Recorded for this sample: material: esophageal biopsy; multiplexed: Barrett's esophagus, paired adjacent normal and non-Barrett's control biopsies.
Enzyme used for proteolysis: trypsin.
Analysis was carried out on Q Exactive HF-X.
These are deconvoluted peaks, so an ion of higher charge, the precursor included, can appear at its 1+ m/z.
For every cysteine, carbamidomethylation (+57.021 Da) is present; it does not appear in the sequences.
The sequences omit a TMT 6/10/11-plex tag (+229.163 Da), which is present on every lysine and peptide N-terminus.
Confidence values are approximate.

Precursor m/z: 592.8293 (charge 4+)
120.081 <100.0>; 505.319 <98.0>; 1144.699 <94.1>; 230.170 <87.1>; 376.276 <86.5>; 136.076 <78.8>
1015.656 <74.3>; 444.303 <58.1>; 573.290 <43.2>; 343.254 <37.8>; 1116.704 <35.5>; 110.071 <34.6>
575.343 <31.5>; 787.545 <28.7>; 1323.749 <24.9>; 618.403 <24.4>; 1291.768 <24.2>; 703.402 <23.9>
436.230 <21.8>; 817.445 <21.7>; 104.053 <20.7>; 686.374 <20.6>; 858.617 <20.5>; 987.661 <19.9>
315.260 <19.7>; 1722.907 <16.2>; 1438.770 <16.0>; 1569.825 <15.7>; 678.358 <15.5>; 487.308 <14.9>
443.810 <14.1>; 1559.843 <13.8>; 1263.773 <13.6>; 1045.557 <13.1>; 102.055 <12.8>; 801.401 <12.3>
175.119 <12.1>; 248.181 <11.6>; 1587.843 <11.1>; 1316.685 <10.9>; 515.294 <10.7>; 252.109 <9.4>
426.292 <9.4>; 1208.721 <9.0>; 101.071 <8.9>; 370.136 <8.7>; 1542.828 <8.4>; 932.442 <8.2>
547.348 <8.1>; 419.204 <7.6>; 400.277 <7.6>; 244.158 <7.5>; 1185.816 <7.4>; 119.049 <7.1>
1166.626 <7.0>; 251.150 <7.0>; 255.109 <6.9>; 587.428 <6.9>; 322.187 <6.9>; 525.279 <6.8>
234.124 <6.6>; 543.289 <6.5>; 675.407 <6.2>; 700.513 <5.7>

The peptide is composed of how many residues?
Length: 16 residues.

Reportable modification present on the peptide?
Yes, the peptide carries deamidation on N7.

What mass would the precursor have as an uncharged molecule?
Using (m/z − 1.00728) × 4, the mass is 2367.288 Da.

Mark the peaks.
376.276 → y1
505.319 → y2
618.403 → y3
1208.721 → y8
1323.749 → y9
1438.770 → y10
343.254 → b1
444.303 → b2
575.343 → b3
703.402 → b4
817.445 → b5
1045.557 → b7
1316.685 → b9
1587.843 → b12
487.308 → y2-H2O
244.158 → y2-H2O++
426.292 → b2-H2O
686.374 → b4-NH3
1569.825 → b12-H2O
315.260 → a1
547.348 → a3
675.407 → a4
1559.843 → a12
101.071 → imm(Q)
102.055 → imm(E)
104.053 → imm(M)
136.076 → imm(Y)
230.170 → whole tag

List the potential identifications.
ITMQNLN(deam)DRLASYLEK, 98%